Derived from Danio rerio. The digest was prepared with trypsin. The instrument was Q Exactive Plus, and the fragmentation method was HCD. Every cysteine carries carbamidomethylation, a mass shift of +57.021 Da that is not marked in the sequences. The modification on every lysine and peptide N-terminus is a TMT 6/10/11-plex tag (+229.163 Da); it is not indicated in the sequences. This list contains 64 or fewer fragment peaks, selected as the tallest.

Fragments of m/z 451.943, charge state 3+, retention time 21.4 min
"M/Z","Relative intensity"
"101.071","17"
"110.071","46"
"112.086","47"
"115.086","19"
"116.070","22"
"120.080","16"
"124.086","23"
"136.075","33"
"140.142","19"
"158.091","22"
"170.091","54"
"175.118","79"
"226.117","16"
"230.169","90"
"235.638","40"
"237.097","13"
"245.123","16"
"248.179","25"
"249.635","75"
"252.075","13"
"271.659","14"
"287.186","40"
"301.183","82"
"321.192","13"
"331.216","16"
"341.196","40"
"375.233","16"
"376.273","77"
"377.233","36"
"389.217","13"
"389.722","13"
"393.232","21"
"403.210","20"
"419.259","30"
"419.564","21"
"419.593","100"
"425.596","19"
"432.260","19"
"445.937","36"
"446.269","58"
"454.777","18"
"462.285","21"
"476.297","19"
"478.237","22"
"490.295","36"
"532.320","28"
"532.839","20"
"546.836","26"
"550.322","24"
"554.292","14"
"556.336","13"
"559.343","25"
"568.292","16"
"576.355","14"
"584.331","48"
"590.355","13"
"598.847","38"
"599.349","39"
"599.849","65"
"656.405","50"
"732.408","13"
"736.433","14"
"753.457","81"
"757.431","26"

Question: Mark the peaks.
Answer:
m/z 175.118: y1 +R
m/z 375.233: y3 +LS
m/z 446.269: y4 +A
m/z 656.405: y6 +PL
m/z 753.457: y7 +P
m/z 377.233: y7(2+)
m/z 331.216: b1 +T
m/z 301.183: b3(2+) +NR
m/z 454.777: b6(2+) +PPL
m/z 490.295: b7(2+) +A
m/z 546.836: b8(2+) +L
m/z 590.355: b9(2+) +S
m/z 158.091: y1-NH3
m/z 245.123: y2-NH3
m/z 736.433: y7-NH3
m/z 584.331: b3-NH3
m/z 341.196: b4-NH3(2+)
m/z 389.722: b5-NH3(2+)
m/z 445.937: precursor-H2O(3+)
m/z 112.086: immonium R-NH3
m/z 230.169: tag ion

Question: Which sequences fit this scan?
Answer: TNRPPLALSR
Match probability: 99%

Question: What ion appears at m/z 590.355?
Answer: m/z 590.355 = b9(2+); the first 9 residues (TNRPPLALS), charge 2+.

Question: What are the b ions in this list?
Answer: b1, b3, b6, b7, b8 and b9.